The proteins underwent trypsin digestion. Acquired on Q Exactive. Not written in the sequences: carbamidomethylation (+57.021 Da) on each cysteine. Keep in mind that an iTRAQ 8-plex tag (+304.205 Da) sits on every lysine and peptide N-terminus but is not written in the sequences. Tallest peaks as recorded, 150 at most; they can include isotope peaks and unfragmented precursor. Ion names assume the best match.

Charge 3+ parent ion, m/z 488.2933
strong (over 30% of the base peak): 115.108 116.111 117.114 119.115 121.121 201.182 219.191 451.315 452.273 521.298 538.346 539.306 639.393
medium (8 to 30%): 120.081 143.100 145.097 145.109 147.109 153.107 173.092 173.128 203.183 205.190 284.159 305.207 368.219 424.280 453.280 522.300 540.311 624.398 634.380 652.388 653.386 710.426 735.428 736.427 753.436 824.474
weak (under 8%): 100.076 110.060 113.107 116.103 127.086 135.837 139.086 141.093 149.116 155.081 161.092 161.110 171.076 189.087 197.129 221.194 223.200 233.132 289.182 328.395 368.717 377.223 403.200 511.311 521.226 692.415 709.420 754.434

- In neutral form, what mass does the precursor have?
  1461.858 Da, the result of (m/z minus 1.00728) times 3.

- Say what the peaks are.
  451.315 -> y1, 538.346 -> y2, 639.393 -> y3, 710.426 -> y4, 452.273 -> b1, 539.306 -> b2, 652.388 -> b3, 753.436 -> b4, 824.474 -> b5, 692.415 -> y4-H2O, 521.298 -> b2-H2O, 634.380 -> b3-H2O, 735.428 -> b4-H2O, 424.280 -> a1, 511.311 -> a2, 624.398 -> a3, 155.081 -> internal-TA-H2O, 173.092 -> internal-TA, 305.207 -> cleaved tag, 113.107 -> reporter, 115.108 -> reporter, 116.103 -> reporter, 116.111 -> reporter, 117.114 -> reporter, 119.115 -> reporter, 121.121 -> reporter, 453.280 -> b1 13C, 522.300 -> b2-H2O 13C, 540.311 -> b2 13C, 653.386 -> b3 13C, 736.427 -> b4-H2O 13C, 754.434 -> b4 13C

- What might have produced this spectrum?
  FSITATSK (0.99)

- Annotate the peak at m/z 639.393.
  m/z: 639.393 | Ion: y3 | Description: the last 3 residues (TSK), charge 1+

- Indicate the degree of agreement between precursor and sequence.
  m/z (calc) = 488.2957; error = -4.9 ppm.

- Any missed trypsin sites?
  No, none.